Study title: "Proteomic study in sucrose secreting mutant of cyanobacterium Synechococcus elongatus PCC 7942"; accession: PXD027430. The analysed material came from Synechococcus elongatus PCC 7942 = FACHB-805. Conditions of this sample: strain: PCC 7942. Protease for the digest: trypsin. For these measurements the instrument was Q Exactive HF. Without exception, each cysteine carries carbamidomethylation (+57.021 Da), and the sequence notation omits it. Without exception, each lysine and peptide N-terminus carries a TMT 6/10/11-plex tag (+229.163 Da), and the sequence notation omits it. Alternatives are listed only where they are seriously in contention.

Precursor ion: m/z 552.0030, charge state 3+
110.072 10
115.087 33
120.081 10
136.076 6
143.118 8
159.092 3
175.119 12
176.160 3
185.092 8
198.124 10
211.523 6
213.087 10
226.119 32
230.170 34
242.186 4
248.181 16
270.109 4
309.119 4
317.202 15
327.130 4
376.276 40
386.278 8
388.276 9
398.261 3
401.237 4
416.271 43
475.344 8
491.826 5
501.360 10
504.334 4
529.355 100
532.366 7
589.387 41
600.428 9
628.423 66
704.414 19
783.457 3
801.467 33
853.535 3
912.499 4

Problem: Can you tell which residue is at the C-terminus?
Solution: Lysine (K)

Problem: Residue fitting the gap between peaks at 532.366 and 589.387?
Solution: Gap 57.021: glycine (G), residue mass 57.021.

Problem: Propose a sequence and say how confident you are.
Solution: SVLVPQPDGGVK
Match confidence: confident

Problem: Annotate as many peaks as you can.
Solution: internal PD-28 (185.092) | internal PQ-28 (198.124) | internal PD (213.087) | internal PQ (226.119) | intact tag (230.170) | internal PDG (270.109) | b1 (317.202) | internal PDGG (327.130) | y1 (376.276) | a2 (388.276) | b2-18 (398.261) | y6^2+ (401.237) | b2 (416.271) | y2 (475.344) | a3 (501.360) | b3 (529.355) | y3 (532.366) | y4 (589.387) | a4 (600.428) | b4 (628.423) | y5 (704.414) | y6-18 (783.457) | y6 (801.467) | b6 (853.535) | y7-17 (912.499)

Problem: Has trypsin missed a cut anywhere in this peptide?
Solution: Zero missed sites.